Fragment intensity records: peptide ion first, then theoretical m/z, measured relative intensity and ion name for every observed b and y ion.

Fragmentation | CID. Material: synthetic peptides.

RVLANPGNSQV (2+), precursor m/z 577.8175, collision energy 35
    moz 246.145 intensity 4 assignment y2
    moz 256.177 intensity 3 assignment b2
    moz 333.177 intensity 8 assignment y3
    moz 354.711 intensity 1 assignment b7 2+
    moz 369.261 intensity 8 assignment b3
    moz 411.733 intensity 8 assignment b8 2+
    moz 440.298 intensity 24 assignment b4
    moz 447.220 intensity 3 assignment y4
    moz 455.249 intensity 14 assignment b9 2+
    moz 504.241 intensity 4 assignment y5
    moz 519.278 intensity 48 assignment b10 2+
    moz 554.341 intensity 100 assignment b5
    moz 601.294 intensity 77 assignment y6
    moz 651.394 intensity 1 assignment b6
    moz 708.415 intensity 6 assignment b7
    moz 715.337 intensity 17 assignment y7
    moz 786.374 intensity 7 assignment y8
    moz 822.458 intensity 23 assignment b8
    moz 899.458 intensity 2 assignment y9
    moz 909.490 intensity 13 assignment b9

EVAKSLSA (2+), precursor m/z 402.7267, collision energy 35
    moz 177.087 intensity 73 assignment y2
    moz 229.118 intensity 8 assignment b2
    moz 288.671 intensity 10 assignment y6 2+
    moz 290.171 intensity 4 assignment y3
    moz 338.205 intensity 2 assignment y7 2+
    moz 358.203 intensity 3 assignment b7 2+
    moz 377.203 intensity 100 assignment y4
    moz 505.298 intensity 30 assignment y5
    moz 576.335 intensity 40 assignment y6
    moz 628.366 intensity 2 assignment b6
    moz 715.398 intensity 2 assignment b7

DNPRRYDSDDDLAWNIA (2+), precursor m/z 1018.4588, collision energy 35
    moz 483.231 intensity 2 assignment b4
    moz 502.731 intensity 1 assignment b8 2+
    moz 503.261 intensity 3 assignment y4
    moz 617.758 intensity 13 assignment b10 2+
    moz 639.332 intensity 2 assignment b5
    moz 675.271 intensity 11 assignment b11 2+
    moz 687.382 intensity 3 assignment y6
    moz 731.813 intensity 3 assignment b12 2+
    moz 767.332 intensity 5 assignment b13 2+
    moz 802.409 intensity 8 assignment y7
    moz 855.398 intensity 2 assignment y14 2+
    moz 860.372 intensity 9 assignment b14 2+
    moz 903.924 intensity 9 assignment y15 2+
    moz 917.436 intensity 38 assignment y8
    moz 960.945 intensity 100 assignment y16 2+
    moz 973.935 intensity 19 assignment b16 2+
    moz 1004.454 intensity 3 assignment b8
    moz 1119.495 intensity 18 assignment y10
    moz 1234.522 intensity 14 assignment y11
    moz 1349.535 intensity 9 assignment b11

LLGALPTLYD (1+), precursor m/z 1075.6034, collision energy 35
    moz 410.192 intensity 2 assignment y3
    moz 468.318 intensity 6 assignment b5
    moz 565.371 intensity 2 assignment b6
    moz 608.293 intensity 100 assignment y5
    moz 666.419 intensity 30 assignment b7
    moz 721.377 intensity 16 assignment y6
    moz 779.503 intensity 48 assignment b8
    moz 792.414 intensity 3 assignment y7
    moz 849.435 intensity 11 assignment y8
    moz 942.566 intensity 68 assignment b9
    moz 962.519 intensity 3 assignment y9

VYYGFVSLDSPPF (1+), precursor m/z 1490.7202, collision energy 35
    moz 630.292 intensity 8 assignment b5
    moz 675.335 intensity 1 assignment y6
    moz 729.361 intensity 17 assignment b6
    moz 762.367 intensity 12 assignment y7
    moz 816.393 intensity 7 assignment b7
    moz 861.435 intensity 3 assignment y8
    moz 929.477 intensity 25 assignment b8
    moz 1008.504 intensity 4 assignment y9
    moz 1044.504 intensity 30 assignment b9
    moz 1065.525 intensity 4 assignment y10
    moz 1131.536 intensity 100 assignment b10
    moz 1228.589 intensity 22 assignment y11
    moz 1325.641 intensity 3 assignment b12

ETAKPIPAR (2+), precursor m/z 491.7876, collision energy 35
    moz 175.119 intensity 4 assignment y1
    moz 341.224 intensity 6 assignment y6 2+
    moz 343.209 intensity 10 assignment y3
    moz 376.742 intensity 4 assignment y7 2+
    moz 427.266 intensity 12 assignment y8 2+
    moz 553.346 intensity 100 assignment y5
    moz 681.441 intensity 4 assignment y6

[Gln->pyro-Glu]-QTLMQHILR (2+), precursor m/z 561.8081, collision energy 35
    moz 175.119 intensity 11 assignment y1
    moz 269.677 intensity 3 assignment y4 2+
    moz 288.203 intensity 32 assignment y2
    moz 326.171 intensity 24 assignment b3
    moz 333.706 intensity 3 assignment y5 2+
    moz 399.226 intensity 20 assignment y6 2+
    moz 401.287 intensity 38 assignment y3
    moz 455.768 intensity 16 assignment y7 2+
    moz 457.212 intensity 14 assignment b4
    moz 474.752 intensity 2 assignment b8 2+
    moz 506.292 intensity 1 assignment y8 2+
    moz 538.346 intensity 100 assignment y4
    moz 585.270 intensity 2 assignment b5
    moz 666.405 intensity 64 assignment y5
    moz 722.329 intensity 28 assignment b6
    moz 797.445 intensity 17 assignment y6
    moz 835.413 intensity 24 assignment b7
    moz 948.497 intensity 20 assignment b8

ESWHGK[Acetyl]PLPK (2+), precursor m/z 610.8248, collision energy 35
    moz 217.082 intensity 1 assignment b2
    moz 244.166 intensity 32 assignment y2
    moz 299.124 intensity 3 assignment b5 2+
    moz 312.708 intensity 1 assignment y5 2+
    moz 357.250 intensity 1 assignment y3
    moz 384.177 intensity 1 assignment b6 2+
    moz 403.161 intensity 3 assignment b3
    moz 409.748 intensity 35 assignment y7 2+
    moz 432.704 intensity 9 assignment b7 2+
    moz 454.302 intensity 100 assignment y4
    moz 489.246 intensity 4 assignment b8 2+
    moz 502.787 intensity 32 assignment y8 2+
    moz 537.772 intensity 35 assignment b9 2+
    moz 540.220 intensity 19 assignment b4
    moz 546.303 intensity 49 assignment y9 2+
    moz 597.242 intensity 7 assignment b5
    moz 624.408 intensity 9 assignment y5
    moz 681.429 intensity 83 assignment y6
    moz 767.347 intensity 30 assignment b6
    moz 818.488 intensity 30 assignment y7
    moz 864.400 intensity 3 assignment b7
    moz 977.484 intensity 45 assignment b8
    moz 1004.568 intensity 2 assignment y8
    moz 1074.537 intensity 20 assignment b9
    moz 1091.600 intensity 8 assignment y9

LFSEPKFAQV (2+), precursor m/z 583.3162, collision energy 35
    moz 246.145 intensity 4 assignment y2
    moz 261.160 intensity 31 assignment b2
    moz 317.182 intensity 1 assignment y3
    moz 345.203 intensity 2 assignment y6 2+
    moz 348.192 intensity 6 assignment b3
    moz 453.240 intensity 3 assignment y8 2+
    moz 460.747 intensity 7 assignment b8 2+
    moz 464.250 intensity 2 assignment y4
    moz 477.234 intensity 26 assignment b4
    moz 524.777 intensity 100 assignment b9 2+
    moz 526.774 intensity 4 assignment y9 2+
    moz 574.287 intensity 46 assignment b5
    moz 592.345 intensity 1 assignment y5
    moz 689.398 intensity 55 assignment y6
    moz 702.382 intensity 3 assignment b6
    moz 818.441 intensity 7 assignment y7
    moz 849.451 intensity 4 assignment b7
    moz 905.473 intensity 72 assignment y8
    moz 920.488 intensity 15 assignment b8
    moz 1048.546 intensity 17 assignment b9
    moz 1052.541 intensity 1 assignment y9

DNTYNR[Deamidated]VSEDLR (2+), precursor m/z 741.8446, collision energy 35
    moz 230.077 intensity 3 assignment b2
    moz 288.203 intensity 9 assignment y2
    moz 331.125 intensity 5 assignment b3
    moz 403.230 intensity 16 assignment y3
    moz 476.212 intensity 13 assignment b8 2+
    moz 494.188 intensity 5 assignment b4
    moz 495.254 intensity 2 assignment y8 2+
    moz 532.273 intensity 14 assignment y4
    moz 576.786 intensity 2 assignment y9 2+
    moz 608.231 intensity 5 assignment b5
    moz 619.305 intensity 100 assignment y5
    moz 627.310 intensity 27 assignment y10 2+
    moz 684.331 intensity 6 assignment y11 2+
    moz 718.373 intensity 43 assignment y6
    moz 765.316 intensity 4 assignment b6
    moz 864.385 intensity 11 assignment b7
    moz 875.458 intensity 14 assignment y7
    moz 951.417 intensity 3 assignment b8
    moz 989.501 intensity 35 assignment y8
    moz 1080.459 intensity 5 assignment b9
    moz 1152.564 intensity 13 assignment y9
    moz 1195.486 intensity 4 assignment b10
    moz 1253.612 intensity 3 assignment y10
    moz 1308.570 intensity 4 assignment b11